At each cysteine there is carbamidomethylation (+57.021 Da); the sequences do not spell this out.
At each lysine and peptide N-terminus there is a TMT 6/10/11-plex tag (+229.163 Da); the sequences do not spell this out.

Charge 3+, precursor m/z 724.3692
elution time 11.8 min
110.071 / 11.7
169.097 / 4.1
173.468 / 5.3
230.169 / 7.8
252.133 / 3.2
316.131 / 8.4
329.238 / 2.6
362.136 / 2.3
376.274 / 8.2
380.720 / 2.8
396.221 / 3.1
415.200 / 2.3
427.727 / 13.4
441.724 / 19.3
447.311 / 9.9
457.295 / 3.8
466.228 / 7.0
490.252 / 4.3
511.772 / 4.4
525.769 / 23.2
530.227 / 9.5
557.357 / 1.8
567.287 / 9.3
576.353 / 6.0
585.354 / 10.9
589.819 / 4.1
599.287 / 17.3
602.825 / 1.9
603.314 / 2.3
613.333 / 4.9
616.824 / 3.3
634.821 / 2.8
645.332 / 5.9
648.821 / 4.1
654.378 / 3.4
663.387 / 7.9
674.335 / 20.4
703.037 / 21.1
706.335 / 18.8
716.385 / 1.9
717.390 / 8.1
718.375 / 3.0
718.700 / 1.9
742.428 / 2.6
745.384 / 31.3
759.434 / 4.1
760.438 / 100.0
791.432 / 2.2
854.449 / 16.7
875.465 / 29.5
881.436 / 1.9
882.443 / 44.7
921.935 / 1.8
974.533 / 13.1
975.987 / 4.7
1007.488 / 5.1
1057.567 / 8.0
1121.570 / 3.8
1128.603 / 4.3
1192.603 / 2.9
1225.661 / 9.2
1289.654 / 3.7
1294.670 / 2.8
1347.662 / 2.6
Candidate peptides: {"VGAQCHPAM(+15.99)VDPSEAK": 0.99}
Chemical formula: C86[13C]8H153N23[15N]2O29S2; Calculated mass: 2170.0917 Da; Matched intensity: 82%; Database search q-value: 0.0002; Protein match: Dienelactone hydrolase domain-containing protein (CTHT_0013300, G0S1E4); Location: 252-267; Organism: Chaetomium thermophilum
Marked peaks: y1+ (376.274), y2+ (447.311), y3+ (576.353), y4+ (663.387), y5+ (760.438), y5++ (380.720), y6+ (875.465), y7+ (974.533), y8+ (1121.570), y9+ (1192.603), y10+ (1289.654), y10++ (645.332), y15++ (921.935), b1+ (329.238), b3+ (457.295), b4+ (585.354), b5+ (745.384), b6+ (882.443), b6++ (441.724), b7++ (490.252), b8++ (525.769), b9++ (599.287), b10++ (648.821), b11++ (706.335), y5-H2O+ (742.428), y8-CH4SO+ (1057.567), y9-CH4SO+ (1128.603), y10-CH4SO+ (1225.661), y10-CH4SO++ (613.333), b11-CH4SO+ (1347.662), a4+ (557.357), a5+ (717.390), a6+ (854.449), parent-CH4SO+++ (703.037), parent-NH3+++ (718.700), internal PA (169.097), internal PAM(+15.99) (316.131), internal M(+15.99)VD (362.136), internal PAM(+15.99)V (415.200), internal PAM(+15.99)VD (530.227), imm. H (110.071), cleaved tag (230.169)

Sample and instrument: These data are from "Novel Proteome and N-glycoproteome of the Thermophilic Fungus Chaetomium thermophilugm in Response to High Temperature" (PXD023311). Sample: Thermochaetoides thermophila. Experimental condition: strain: CGMCC 3.17990; material: mycelium; medium: CCM medium; time: 3 days growth; temperature: 30, 50 and 55 °C mixed in one TMT set; fraction: 14. Enzymatic digestion was performed using trypsin. Fragmentation: HCD; instrument: Q Exactive Plus.